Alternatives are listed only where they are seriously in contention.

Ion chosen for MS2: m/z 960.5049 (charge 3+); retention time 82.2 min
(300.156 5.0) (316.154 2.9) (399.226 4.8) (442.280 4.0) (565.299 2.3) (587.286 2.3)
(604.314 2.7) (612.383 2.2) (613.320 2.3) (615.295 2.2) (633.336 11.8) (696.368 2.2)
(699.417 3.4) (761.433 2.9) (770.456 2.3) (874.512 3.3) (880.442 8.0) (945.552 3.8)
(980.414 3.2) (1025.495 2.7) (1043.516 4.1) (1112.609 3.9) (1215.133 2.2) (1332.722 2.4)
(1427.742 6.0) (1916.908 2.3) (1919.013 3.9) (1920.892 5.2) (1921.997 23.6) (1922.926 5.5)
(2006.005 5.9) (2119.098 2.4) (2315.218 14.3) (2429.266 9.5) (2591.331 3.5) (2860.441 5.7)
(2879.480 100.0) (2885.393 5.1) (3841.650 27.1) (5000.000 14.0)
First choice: STVYNPVLHFTC[+57.0215]LDSSIAIKPVFDR (prob. 90%)
Modifications: carbamidomethylation on C12; Molecular formula: C131H203N33O38S; Theoretical neutral mass: 2878.4688 Da; Bond coverage: 7 of 24
Assignments: y5 at 633.336 | y6 at 761.433 | y7 at 874.512 | y8 at 945.552 | y21²⁺ at 1215.133 | b17-H2O at 1916.908 | y18 at 2119.098 | y20 at 2315.218 | y21 at 2429.266 | precursor at 2879.480

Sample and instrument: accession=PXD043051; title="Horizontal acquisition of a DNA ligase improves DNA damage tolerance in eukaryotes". Sample species: Adineta vaga. Conditions of this sample: material: whole animal soluble protein extract. The protein sample was treated with trypsin for digestion. Analysis was carried out on timsTOF Pro.